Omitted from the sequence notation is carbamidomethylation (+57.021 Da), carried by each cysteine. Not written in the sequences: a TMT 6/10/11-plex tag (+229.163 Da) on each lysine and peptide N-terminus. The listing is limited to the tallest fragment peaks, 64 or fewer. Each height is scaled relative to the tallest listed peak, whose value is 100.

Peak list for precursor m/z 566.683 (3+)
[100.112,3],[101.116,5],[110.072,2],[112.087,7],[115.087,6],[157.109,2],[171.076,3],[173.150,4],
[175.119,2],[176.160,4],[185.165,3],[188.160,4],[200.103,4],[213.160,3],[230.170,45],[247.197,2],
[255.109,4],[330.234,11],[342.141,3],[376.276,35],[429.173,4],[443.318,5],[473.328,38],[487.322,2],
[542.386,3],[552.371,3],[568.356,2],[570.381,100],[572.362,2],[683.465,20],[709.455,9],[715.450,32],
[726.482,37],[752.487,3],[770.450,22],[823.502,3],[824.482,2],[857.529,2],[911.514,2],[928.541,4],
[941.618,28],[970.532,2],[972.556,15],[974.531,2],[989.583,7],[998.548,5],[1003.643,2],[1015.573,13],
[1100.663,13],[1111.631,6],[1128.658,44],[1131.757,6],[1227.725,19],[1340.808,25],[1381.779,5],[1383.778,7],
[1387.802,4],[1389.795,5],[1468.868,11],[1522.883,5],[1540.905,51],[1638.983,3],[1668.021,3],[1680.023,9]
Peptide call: QIVISSDRPPK - 99%
PTMs: only the fixed ones
Calculated mass: 1697.0241 Da
Explained intensity: 65%
Backbone bonds with an ion: 10 of 10
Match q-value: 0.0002
Neutral mass: 1697.027 Da
Identified fragments: immonium R-NH3 = 112.087; internal IV-CO = 185.165; internal IV = 213.160; intact tag = 230.170; a1 = 330.234; y1 = 376.276; a2 = 443.318; y2 = 473.328; a3 = 542.386; b3-H2O = 552.371; b3 = 570.381; b4 = 683.465; y4-NH3 = 709.455; y4 = 726.482; b5-H2O = 752.487; y5-H2O = 823.502; y5-NH3 = 824.482; b6 = 857.529; y6-NH3 = 911.514; y6 = 928.541; b7 = 972.556; y7-NH3 = 998.548; y7 = 1015.573; a8 = 1100.663; b8-NH3 = 1111.631; b8 = 1128.658; y9 = 1227.725; y10 = 1340.808

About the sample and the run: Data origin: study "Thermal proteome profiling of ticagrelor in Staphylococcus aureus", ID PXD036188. The sample is from Staphylococcus aureus. Digestion of the proteins employed trypsin. Measurements were performed with Q Exactive as the instrument.